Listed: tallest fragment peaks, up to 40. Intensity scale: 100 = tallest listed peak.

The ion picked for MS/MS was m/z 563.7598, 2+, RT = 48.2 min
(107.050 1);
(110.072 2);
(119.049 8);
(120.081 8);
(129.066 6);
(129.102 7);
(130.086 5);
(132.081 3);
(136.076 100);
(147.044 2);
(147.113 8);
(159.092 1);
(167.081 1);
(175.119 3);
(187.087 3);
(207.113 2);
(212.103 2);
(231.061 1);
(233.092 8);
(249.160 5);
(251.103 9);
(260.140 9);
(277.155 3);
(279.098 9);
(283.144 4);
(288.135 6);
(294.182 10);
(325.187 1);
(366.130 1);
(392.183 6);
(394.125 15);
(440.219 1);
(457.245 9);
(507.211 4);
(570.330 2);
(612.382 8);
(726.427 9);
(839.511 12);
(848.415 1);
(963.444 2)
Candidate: YDDYLYFK
Probability: 0.99
PTMs: none
Formula: C56H71N9O16
Precursor mass error: +2.8 ppm
Assigned peaks:
| m/z | ion |
|---|---|
| 120.081 | imm F |
| 129.102 | y1-H2O |
| 130.086 | y1-NH3 |
| 136.076 | imm Y |
| 147.113 | y1 |
| 231.061 | int(DD) |
| 251.103 | a2 |
| 277.155 | y2-NH3 |
| 279.098 | b2 |
| 294.182 | y2 |
| 366.130 | a3 |
| 392.183 | int(DYL) |
| 394.125 | b3 |
| 440.219 | y3-NH3 |
| 457.245 | y3 |
| 507.211 | int(DDYL) |
| 570.330 | y4 |
| 848.415 | y6 |
| 963.444 | y7 |

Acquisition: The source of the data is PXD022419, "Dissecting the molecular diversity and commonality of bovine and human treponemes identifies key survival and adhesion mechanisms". Recorded for this sample: organism: Treponema pedis; material: cell pellet. Protease for the digest: trypsin. Instrument = Q Exactive.